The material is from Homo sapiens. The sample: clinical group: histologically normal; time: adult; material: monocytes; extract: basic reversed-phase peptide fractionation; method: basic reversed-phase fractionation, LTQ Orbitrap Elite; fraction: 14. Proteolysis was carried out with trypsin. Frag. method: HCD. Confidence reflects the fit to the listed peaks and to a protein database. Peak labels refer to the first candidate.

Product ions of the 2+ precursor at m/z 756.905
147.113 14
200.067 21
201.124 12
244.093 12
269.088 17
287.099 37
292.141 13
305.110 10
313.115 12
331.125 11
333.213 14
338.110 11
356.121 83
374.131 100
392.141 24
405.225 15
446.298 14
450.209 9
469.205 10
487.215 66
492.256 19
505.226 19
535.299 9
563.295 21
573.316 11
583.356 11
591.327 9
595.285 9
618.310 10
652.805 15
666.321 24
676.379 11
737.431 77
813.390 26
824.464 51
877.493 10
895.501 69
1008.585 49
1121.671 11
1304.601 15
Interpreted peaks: {"147.113": "y1", "333.213": "y3", "446.298": "y4", "583.356": "y5", "737.431": "y7", "824.464": "y8", "895.501": "y9", "1008.585": "y10", "1121.671": "y11", "305.110": "b3", "392.141": "b4", "505.226": "b5", "618.310": "b6", "877.493": "y9-18", "200.067": "b2-18", "287.099": "b3-18", "374.131": "b4-18", "487.215": "b5-18", "201.124": "internal SL", "292.141": "internal PGH", "405.225": "internal PGHI", "492.256": "internal PGHIS", "591.327": "internal PGHISV"}
Call: (carb)-SSSSLLASPGHISVK, high
Elemental formula: C64H109N19O23 | Monoisotopic mass: 1511.7944 Da | Share of listed intensity explained: 69% | Backbone bonds with an ion: 10 of 14 | From protein: Extended synaptotagmin-2 (ESYT2, A0FGR8) | Protein's organism: Homo sapiens | Precursor neutral mass: 1511.795 Da | Stretches of unproven order: S1-S3, P9-G10, S13-V14